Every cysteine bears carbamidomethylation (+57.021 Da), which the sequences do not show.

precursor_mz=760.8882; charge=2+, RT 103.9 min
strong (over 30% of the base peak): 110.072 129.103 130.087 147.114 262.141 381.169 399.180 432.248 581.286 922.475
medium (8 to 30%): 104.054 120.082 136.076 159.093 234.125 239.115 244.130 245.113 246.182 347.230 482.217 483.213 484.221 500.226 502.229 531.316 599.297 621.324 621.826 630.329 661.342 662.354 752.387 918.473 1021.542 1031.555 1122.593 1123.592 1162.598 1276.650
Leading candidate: NFHTVPYMVGIN(+0.98)K
Posterior probability: 99%
Not ruled out: none found
Molecular formula: C70H105N17O19S
Calculated monoisotopic mass: 1519.7493 Da
Intensity explained: 82%
Bond coverage: 9 of 12
Measured neutral mass: 1519.762 Da
Order not shown by the fragments: N1-F2, P6-Y7, G10-I11
Labelled peaks:
M immonium: 104.054
H immonium: 110.072
F immonium: 120.082
y(1)-18: 129.103
y(1)-17: 130.087
Y immonium: 136.076
y(1): 147.114
a(2): 234.125
internal-HT: 239.115
y(2)-18: 244.130
y(2)-17: 245.113
y(2): 262.141
b(3)-18: 381.169
b(3): 399.180
y(4): 432.248
b(4)-18: 482.217
b(4): 500.226
y(5): 531.316
b(5)-18: 581.286
b(5): 599.297
y(11)-18^2: 621.324
y(11)-18^2 M+1: 621.826
y(11)^2: 630.329
internal-PYMVGI: 661.342
y(6): 662.354
y(8): 922.475
y(9): 1021.542
y(10): 1122.593
y(10) M+1: 1123.592

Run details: The sample was taken from Homo sapiens. Digest: trypsin. Acquired with HCD fragmentation.